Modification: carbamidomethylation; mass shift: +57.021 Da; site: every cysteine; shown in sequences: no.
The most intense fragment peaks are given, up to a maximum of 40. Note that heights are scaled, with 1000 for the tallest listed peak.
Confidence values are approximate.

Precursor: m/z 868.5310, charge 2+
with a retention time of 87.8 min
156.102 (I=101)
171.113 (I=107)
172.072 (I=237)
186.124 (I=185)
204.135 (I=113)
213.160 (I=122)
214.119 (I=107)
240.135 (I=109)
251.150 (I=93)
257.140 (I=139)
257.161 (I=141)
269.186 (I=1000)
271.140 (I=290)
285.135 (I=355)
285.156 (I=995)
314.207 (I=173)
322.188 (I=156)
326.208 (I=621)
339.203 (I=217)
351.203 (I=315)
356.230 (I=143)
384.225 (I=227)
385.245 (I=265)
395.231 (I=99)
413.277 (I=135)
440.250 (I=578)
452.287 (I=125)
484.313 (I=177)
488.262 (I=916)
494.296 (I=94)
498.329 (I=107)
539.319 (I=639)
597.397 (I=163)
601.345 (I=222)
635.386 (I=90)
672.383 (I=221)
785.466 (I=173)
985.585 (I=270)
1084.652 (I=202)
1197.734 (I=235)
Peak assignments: 204.14 (y2), 351.20 (y3), 488.26 (y4), 601.35 (y5), 672.38 (y6), 785.47 (y7), 985.59 (y9), 1084.65 (y10), 1197.73 (y11), 156.10 (b1), 269.19 (b2), 326.21 (b3), 440.25 (b4), 539.32 (b5), 186.12 (y2-H2O), 171.11 (int LG), 172.07 (int GN), 213.16 (int VL), 214.12 (int NV), 251.15 (int IH), 257.14 (int HF-CO), 271.14 (int GNV), 285.14 (int HF), 285.16 (int LGN), 314.21 (int LVT), 322.19 (int AIH), 384.23 (int LGNV), 385.25 (int TVLA), 413.28 (int VLVT)
Peptide candidates:
* (+42.01)-LLGNVLVTVLAIHFGK	confident
Mods: acetylation on the N-terminus
Molecular formula: C83H138N20O20
Precursor error: +4.5 ppm
Observed mass: 1735.047 Da
Residues the ladder does not order: T8-V9, G15-K16

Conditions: Taxonomy: Homo sapiens. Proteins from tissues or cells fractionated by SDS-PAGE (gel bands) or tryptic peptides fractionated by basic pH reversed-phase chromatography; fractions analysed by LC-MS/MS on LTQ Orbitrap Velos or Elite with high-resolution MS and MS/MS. Experimental condition: clinical group: histologically normal; time: fetal; material: gut; extract: SDS-PAGE gel protein fractionation; method: gel fractionation, LTQ Orbitrap Velos; fraction: 01. The protease here was trypsin. The fragments were produced by HCD.